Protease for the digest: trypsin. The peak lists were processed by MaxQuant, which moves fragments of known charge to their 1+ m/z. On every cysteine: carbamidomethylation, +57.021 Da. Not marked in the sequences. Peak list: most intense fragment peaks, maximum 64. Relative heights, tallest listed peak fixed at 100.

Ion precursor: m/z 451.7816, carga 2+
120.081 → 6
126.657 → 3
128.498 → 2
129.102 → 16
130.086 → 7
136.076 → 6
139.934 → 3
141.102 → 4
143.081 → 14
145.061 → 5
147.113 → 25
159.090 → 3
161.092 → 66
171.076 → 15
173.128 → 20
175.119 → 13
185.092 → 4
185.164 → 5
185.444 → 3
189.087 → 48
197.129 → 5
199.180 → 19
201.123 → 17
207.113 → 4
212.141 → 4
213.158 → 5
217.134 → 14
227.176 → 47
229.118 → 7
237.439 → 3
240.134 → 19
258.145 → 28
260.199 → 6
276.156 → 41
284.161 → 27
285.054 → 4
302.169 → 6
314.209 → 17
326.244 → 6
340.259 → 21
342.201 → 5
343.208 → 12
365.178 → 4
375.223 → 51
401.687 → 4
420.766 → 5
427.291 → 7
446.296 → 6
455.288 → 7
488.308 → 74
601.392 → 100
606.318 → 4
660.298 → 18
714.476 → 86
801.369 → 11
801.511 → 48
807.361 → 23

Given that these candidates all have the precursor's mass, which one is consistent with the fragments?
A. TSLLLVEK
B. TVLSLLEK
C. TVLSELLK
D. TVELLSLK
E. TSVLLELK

Answer: A
Matched b and y ions: 9 for A, 5 for B, 5 for C, 4 for D and 5 for E.

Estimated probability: 99%
Peaks accounted for: y1-H2O = 129.102 | y1-NH3 = 130.086 | y1 = 147.113 | a2 = 161.092 | b2-H2O = 171.076 | int SL-CO = 173.128 | int LV-CO = 185.164 | b2 = 189.087 | int LL-CO = 199.180 | int SL = 201.123 | int LV = 213.158 | int LL = 227.176 | int VE = 229.118 | y2-H2O = 258.145 | y2 = 276.156 | b3-H2O = 284.161 | b3 = 302.169 | int SLL = 314.209 | int LLV = 326.244 | int LLL = 340.259 | int LVE = 342.201 | y3 = 375.223 | int SLLL = 427.291 | int LLVE = 455.288 | y4 = 488.308 | y5 = 601.392 | y6 = 714.476 | y7 = 801.511